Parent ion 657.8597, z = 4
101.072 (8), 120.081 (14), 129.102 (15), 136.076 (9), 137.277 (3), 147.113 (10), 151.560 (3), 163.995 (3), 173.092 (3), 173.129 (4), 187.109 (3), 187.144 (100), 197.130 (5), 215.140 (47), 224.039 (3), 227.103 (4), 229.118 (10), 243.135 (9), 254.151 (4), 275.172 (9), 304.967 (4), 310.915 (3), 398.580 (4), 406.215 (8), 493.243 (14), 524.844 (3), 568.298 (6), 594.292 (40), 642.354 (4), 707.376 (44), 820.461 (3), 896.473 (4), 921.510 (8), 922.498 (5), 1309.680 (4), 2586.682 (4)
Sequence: TIIENAAKEPEIIDVATLLTSMGAK
Confidence in the match: 90%
Mods: none
Molecular formula: C115H198N28O39S
Cleavages seen: 10 of 24
From protein: UDP-N-acetylglucosamine 1-carboxyvinyltransferase 2 (murAB, P19670)
Position in protein: 180-204
Taxon: Bacillus subtilis
Observed mass: 2627.410 Da
Order not fixed by the main ion series: T1-I2, I3-A6, A7-A16, G23-A24
Ion assignments:
a2 187.144
b2 215.140
y7 707.376
y6 594.292
y1-H2O 129.102
y5 493.243
y1 147.113
int. ID 229.118
int. IE 243.135
y3 275.172
y9 921.510
y4 406.215
int. PEIID 568.298
b2-H2O 197.130
int. EP 227.103
b17-NH3++ 896.473
b6 642.354
y8 820.461
int. AT 173.092

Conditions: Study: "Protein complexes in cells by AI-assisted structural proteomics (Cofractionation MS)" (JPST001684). Source species: Bacillus subtilis subsp. subtilis str. 168. Sample conditions: strain: 168. The proteins were cleaved with trypsin. The instrument used was Q Exactive.